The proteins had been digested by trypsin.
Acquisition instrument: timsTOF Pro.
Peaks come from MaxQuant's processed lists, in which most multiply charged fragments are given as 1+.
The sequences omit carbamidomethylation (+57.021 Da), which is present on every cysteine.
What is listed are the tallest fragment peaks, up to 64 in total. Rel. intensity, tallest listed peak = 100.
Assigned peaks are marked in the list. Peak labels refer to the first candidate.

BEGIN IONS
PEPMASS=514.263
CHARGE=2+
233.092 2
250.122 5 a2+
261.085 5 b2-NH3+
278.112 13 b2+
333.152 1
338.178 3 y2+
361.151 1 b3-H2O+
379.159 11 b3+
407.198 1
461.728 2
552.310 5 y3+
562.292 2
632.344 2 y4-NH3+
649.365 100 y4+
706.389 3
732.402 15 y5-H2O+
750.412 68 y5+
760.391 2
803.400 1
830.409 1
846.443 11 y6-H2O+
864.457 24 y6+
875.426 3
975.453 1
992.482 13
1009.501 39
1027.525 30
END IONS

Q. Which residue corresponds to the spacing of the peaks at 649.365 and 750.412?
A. The two peaks differ by 101.047; this matches threonine (T), residue mass 101.048.

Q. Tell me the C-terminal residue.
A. R (arginine).

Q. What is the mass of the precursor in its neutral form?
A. 1026.511 Da, from (m/z − 1.00728) × 2.

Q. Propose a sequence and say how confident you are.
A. {"YNTPK[hydroxyisobutyryl]YR": "high"}

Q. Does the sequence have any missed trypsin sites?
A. There are none.